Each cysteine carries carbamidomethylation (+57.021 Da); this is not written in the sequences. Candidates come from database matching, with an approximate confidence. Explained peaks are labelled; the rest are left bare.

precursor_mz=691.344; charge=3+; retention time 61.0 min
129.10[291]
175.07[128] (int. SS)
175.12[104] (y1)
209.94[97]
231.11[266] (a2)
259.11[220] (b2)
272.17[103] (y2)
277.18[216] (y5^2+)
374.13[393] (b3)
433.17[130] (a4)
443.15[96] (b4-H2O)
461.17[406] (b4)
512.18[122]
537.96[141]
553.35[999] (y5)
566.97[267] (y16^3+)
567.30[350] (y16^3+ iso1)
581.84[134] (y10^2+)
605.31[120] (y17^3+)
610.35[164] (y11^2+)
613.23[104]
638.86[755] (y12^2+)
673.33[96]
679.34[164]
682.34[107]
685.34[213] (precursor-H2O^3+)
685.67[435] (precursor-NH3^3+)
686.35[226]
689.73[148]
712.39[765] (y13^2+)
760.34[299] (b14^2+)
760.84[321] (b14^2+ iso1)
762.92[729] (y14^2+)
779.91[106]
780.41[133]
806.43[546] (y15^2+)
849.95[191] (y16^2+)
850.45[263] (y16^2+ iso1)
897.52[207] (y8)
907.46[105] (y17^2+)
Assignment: [Gln->pyro-Glu]-QFDSSTFGGHKSEKPALPR [near certain]
Mods: cyclisation to pyroglutamate on the N-terminus
Molecular formula: C92H138N26O29
Calculated monoisotopic mass: 2071.0123 Da
Explained intensity: 84%
Backbone bonds with an ion: 12 of 18
Source protein: Tyrosine-protein kinase ABL1 (ABL1, P00519)
Location: 746-764
Protein's organism: Homo sapiens

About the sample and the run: The origin of the sample is Homo sapiens. Sample details: material: cultured breast cancer cells. The digest was prepared with trypsin. Fragment ions were generated by HCD.